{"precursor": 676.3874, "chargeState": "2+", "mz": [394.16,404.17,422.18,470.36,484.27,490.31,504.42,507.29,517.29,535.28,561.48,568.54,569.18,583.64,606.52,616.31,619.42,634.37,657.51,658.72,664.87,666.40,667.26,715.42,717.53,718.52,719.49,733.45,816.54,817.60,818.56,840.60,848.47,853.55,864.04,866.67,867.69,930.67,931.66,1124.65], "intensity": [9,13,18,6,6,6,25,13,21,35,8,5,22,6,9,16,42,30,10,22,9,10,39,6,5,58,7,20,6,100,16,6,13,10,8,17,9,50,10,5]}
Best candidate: SGGGYIVVDPILR[Label:13C(6)]
Confidence in the match: 0.90
Next best: none close
Calculated monoisotopic mass: 1350.7603 Da
Precursor error: -0.0 ppm
Intensity explained: 74%
Cleavages seen: 5 of 12
Observed mass: 1350.760 Da
Residues whose order the peaks leave open: S1-Y5, P10-R13
Peak annotations: [(394.16, "a5"), (404.17, "b5-H2O"), (422.18, "b5"), (504.42, "y4"), (507.29, "a6"), (517.29, "b6-H2O"), (535.28, "b6"), (616.31, "b7-H2O"), (619.42, "y5"), (634.37, "b7"), (667.26, "precursor-H2O++"), (715.42, "b8-H2O"), (718.52, "y6"), (719.49, "y6 isotope"), (733.45, "b8"), (817.60, "y7"), (818.56, "y7 isotope"), (848.47, "b9"), (930.67, "y8"), (931.66, "y8 isotope")]

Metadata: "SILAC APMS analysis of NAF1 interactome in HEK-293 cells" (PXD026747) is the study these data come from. The biological material was derived from Homo sapiens. Sample conditions: strain: Flp-In T-REx 293; material: cells; time: 3 h induction. Digestion: trypsin. The experiment used LTQ Orbitrap Elite as its mass spectrometer. Low-resolution MS/MS; allow 0.5 m/z on fragment masses.